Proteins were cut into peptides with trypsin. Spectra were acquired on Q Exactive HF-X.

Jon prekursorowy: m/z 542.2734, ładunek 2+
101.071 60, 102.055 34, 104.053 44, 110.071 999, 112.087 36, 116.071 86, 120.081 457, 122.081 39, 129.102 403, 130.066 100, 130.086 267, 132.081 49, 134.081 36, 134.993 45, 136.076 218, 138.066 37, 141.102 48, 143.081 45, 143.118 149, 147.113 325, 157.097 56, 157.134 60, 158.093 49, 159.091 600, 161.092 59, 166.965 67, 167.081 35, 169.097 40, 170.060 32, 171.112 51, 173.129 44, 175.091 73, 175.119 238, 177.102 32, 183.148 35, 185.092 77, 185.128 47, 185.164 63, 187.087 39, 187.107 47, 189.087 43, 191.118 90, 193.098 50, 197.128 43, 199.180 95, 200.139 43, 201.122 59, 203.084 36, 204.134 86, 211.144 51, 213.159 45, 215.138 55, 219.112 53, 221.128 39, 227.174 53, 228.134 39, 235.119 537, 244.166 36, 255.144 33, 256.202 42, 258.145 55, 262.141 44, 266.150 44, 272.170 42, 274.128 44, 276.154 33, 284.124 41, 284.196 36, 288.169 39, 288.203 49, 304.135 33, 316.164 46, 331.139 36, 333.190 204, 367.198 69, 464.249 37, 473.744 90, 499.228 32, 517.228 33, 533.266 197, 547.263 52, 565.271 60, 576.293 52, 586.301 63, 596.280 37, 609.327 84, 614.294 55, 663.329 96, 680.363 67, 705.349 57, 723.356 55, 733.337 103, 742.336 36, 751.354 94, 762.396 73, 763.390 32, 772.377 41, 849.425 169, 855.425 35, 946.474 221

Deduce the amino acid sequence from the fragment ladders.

The precursor at m/z 542.2734 with charge 2+ has a neutral mass of 1082.532 Da.

y series, read from the C-terminus, starting from water plus a proton (19.018):
y1 147.113: +128.095 = K
y2 333.190: +186.077 = W
y4 576.293: +243.103 = a gap that may be D + K, or D + Q, or E + N, or G + W (this step gives no order)
y5 663.329: +87.036 = S
y6 762.396: +99.067 = V
y7 849.425: +87.029 = S
y8 946.474: +97.049 = P
Taking the last y ion from MH+ leaves 137.07 = H

We read the b series from the N-terminus, starting from a proton (1.007):
b2 235.119: +234.112 = a gap that may be A + Y, or F + S, or H + P (this step gives no order)
b? 565.271: +330.152 = an unresolved gap
b? 751.354: +186.083 = W
From the final b ion to the full peptide (MH+, water subtracted): 314.17 = a gap that may be K + W (this step gives no order)

The complement of y 576.293 lies 57.02 from b 565.271: G

Matched peptide: HPSVSGWWK. Calculated mass: 1082.530 Da.

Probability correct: 99%
Fragment assignments: 110.07 -> imm(H), 159.09 -> imm(W), 235.12 -> b2, 129.10 -> y1-18, 147.11 -> y1, 130.09 -> y1-17, 946.47 -> y8, 333.19 -> y2, 533.27 -> prec-18^2, 849.43 -> y7, 733.34 -> b7-18, 663.33 -> y5, 751.35 -> b7, 473.74 -> y8^2, 185.09 -> int. PS, 762.40 -> y6, 565.27 -> b6, 157.10 -> int. PS-28, 723.36 -> a7, 614.29 -> int. PSVSGW, 576.29 -> y4, 547.26 -> b6-18, 187.11 -> int. SV, 316.16 -> y2-17, 169.10 -> int. SV-18, 331.14 -> int. SGW, 167.08 -> int. PS-18, 304.14 -> b3-18